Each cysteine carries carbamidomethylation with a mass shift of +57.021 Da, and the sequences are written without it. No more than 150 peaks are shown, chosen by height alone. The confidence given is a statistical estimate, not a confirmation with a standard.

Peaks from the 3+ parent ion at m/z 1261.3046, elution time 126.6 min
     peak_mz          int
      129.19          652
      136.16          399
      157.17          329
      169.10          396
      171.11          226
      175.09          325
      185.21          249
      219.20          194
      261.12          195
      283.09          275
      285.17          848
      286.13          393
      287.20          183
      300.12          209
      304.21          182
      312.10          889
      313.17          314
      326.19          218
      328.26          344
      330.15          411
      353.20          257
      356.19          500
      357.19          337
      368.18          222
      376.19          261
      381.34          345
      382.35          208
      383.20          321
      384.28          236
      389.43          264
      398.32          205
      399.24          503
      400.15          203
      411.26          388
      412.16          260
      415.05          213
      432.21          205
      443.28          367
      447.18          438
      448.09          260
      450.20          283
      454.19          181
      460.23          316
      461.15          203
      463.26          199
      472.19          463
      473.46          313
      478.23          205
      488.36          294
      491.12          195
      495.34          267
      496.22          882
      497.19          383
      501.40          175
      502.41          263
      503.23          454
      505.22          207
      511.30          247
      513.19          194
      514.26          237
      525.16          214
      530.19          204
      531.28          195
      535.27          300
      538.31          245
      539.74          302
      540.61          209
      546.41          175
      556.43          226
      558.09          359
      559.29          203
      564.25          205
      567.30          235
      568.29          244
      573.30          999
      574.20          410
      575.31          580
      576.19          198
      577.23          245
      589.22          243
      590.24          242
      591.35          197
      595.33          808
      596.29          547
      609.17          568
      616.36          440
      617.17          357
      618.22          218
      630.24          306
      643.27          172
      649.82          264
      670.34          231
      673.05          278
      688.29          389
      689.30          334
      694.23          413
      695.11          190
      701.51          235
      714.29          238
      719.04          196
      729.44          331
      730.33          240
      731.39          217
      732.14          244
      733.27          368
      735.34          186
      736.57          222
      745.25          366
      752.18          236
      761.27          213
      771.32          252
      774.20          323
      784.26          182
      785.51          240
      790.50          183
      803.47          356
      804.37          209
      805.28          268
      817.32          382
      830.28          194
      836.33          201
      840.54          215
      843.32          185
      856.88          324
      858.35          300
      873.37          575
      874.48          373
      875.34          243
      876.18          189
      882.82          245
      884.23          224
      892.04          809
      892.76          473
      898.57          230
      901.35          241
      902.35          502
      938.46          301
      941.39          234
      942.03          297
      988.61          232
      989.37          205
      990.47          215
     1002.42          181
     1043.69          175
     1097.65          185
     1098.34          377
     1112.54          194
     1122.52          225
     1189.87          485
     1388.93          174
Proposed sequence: GVQAM(+15.99)LDAVIDYLPSPVDVPAIN(+0.98)GILDDGKDTPAER (moderate)
Annotated peaks: a2+ (129.19) | Imm-Y (136.16) | b2+ or y1-H2O+ (157.17) | y1+ (175.09) | b3+ (285.17) | y2+ (304.21) | b4+ (356.19) | y4-H2O+ (454.19) | y4+ (472.19) | b5+ (503.23) | y5+ (573.30) | y5+ iso1 (574.20) | b6+ (616.36) | y6-H2O+ (670.34) | y6+ (688.29) | b7-NH3+ (714.29) | y8+ (873.37) | y8+ iso1 (874.48) | b9+ (901.35) | y18++ (941.39) | b11-NH3+ (1112.54)

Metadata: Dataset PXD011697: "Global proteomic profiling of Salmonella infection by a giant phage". Source organism: Salmonella phage SPN3US. Sample conditions: material: cells; medium: M9CA medium with glucose. For digestion, trypsin was used. What were the spectra measured on? Orbitrap Fusion Lumos. The fragment scans are low resolution (about ±0.5 m/z).